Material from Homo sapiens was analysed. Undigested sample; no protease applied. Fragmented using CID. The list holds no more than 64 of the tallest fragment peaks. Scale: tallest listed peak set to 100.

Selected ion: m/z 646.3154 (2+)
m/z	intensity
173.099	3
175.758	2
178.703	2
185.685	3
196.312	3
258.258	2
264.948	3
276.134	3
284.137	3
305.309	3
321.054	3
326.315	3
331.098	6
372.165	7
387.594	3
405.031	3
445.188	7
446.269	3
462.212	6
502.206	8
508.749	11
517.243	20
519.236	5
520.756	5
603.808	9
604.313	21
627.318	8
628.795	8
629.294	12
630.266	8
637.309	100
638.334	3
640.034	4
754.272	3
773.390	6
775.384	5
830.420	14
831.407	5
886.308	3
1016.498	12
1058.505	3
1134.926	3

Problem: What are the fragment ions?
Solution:
637.309 → precursor-H2O²⁺
517.243 → y4
830.420 → y7
629.294 → b5-H2O
1016.498 → y8
508.749 → y8²⁺
627.318 → y5-H2O
502.206 → b4-NH3
630.266 → b5-NH3
372.165 → int WGQ
445.188 → b3-NH3
773.390 → y6
462.212 → b3
519.236 → b4
775.384 → b6
520.756 → b8-H2O²⁺
276.134 → b2
1058.505 → b8
284.137 → int PW

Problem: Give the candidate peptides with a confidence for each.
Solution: QFWGQKPWSQ, confident, 99%

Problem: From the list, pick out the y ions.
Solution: y4, y6, y7 and y8.